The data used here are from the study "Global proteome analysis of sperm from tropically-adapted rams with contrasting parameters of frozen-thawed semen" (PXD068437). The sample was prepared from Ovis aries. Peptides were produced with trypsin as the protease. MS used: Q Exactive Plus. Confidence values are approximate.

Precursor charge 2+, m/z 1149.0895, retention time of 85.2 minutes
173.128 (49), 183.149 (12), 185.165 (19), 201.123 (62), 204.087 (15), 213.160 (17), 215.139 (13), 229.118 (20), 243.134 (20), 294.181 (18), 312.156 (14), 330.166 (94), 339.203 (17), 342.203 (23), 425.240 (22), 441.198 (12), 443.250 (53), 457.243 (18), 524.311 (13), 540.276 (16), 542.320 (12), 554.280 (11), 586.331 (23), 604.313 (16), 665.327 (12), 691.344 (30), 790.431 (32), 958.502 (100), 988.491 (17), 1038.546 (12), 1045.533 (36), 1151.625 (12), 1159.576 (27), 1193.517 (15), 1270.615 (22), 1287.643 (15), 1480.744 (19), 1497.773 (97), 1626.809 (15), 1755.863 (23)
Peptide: TVELVEEPIQNSPGLSFYFK
Estimated probability: 99%
Monoisotopic mass: 2296.1627 Da | Precursor mass error: +0.8 ppm | Explained intensity: 85% | Backbone bonds with an ion: 14 of 19 | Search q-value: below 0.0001 | Species: Ovis aries | Order taken from the database: T1-V2, P8-I9, P13-L15, F19-K20
Labelled peaks: 294.181 (y2) | 457.243 (y3) | 604.313 (y4) | 691.344 (y5) | 958.502 (y8) | 1045.533 (y9) | 1159.576 (y10) | 1287.643 (y11) | 1497.773 (y13) | 1626.809 (y14) | 1755.863 (y15) | 201.123 (b2) | 330.166 (b3) | 443.250 (b4) | 542.320 (b5) | 1270.615 (y11-NH3) | 1480.744 (y13-NH3) | 312.156 (b3-H2O) | 425.240 (b4-H2O) | 524.311 (b5-H2O) | 173.128 (a2) | 185.165 (int. LV-CO) | 213.160 (int. LV) | 215.139 (int. EL-CO) | 229.118 (int. VE) | 243.134 (int. EL) | 339.203 (int. PIQ) | 342.203 (int. VEL) | 540.276 (int. PIQNS) | 665.327 (int. PGLSFY)